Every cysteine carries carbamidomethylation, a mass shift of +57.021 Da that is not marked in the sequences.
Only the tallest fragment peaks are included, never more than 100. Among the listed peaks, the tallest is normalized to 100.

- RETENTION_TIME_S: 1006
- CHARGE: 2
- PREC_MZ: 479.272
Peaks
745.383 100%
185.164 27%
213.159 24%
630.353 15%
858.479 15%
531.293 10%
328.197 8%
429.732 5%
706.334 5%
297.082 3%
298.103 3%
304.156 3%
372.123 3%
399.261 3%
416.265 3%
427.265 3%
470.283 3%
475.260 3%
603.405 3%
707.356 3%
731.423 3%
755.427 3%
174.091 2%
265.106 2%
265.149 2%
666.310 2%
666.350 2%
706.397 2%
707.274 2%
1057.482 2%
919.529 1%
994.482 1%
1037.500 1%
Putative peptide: VLDVDLQR (0.99)
Modified residues: none
Theoretical neutral mass: 956.5291 Da
Backbone bonds with an ion: 5 of 7
Measured neutral mass: 956.529 Da
Order not shown by the fragments: L6-R8
Explained peaks:
185.164	a2
213.159	b2
416.265	y3
429.732	y7^2+
531.293	y4
630.353	y5
745.383	y6
858.479	y7

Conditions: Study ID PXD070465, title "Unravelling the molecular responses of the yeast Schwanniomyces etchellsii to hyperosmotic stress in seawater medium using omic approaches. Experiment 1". Sample details: organism: Schwanniomyces etchellsii; strain: CECT 11406; material: yeast cells. For digestion, trypsin was used. Recorded on TripleTOF 6600+.